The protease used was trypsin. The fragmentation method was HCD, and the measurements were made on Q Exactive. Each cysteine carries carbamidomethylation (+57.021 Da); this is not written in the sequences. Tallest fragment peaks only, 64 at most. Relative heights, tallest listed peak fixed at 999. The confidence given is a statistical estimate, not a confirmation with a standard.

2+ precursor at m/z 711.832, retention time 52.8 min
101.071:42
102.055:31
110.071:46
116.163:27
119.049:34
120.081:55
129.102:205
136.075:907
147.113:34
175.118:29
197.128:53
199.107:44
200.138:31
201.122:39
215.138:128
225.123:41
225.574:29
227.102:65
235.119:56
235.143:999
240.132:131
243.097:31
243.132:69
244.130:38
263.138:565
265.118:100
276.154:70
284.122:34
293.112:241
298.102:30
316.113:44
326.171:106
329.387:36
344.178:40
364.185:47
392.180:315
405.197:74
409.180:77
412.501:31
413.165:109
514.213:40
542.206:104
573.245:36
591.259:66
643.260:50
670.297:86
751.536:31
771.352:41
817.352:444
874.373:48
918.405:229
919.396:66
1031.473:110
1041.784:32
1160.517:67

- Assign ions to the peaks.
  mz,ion
276.154,y2
405.197,y3
591.259,y5
817.352,y7
409.180,y7^2
918.405,y8
1160.517,y10
263.138,b2
392.180,b3
573.245,y5-H2O
235.143,a2
364.185,a3
197.128,internal-IT-H2O
199.107,internal-TP
215.138,internal-IT
225.123,internal-EI-H2O
227.102,internal-PE
243.132,internal-EI
265.118,internal-YE-CO
284.122,internal-PEG
293.112,internal-YE
298.102,internal-EGE-H2O
316.113,internal-EGE
326.171,internal-EIT-H2O
344.178,internal-EIT
413.165,internal-PEGE
542.206,internal-PEGEE
670.297,internal-PEGEEK
102.055,E immonium
136.075,Y immonium

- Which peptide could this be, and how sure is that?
  1. VYEITPEGEEKE (high)

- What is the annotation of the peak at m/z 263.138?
  What appears at m/z 263.138 is b2, namely the first 2 residues (VY), charge 1+.

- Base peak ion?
  The peak at m/z 235.143 belongs to a2, i.e. the first 2 residues (VY), charge 1+, minus CO.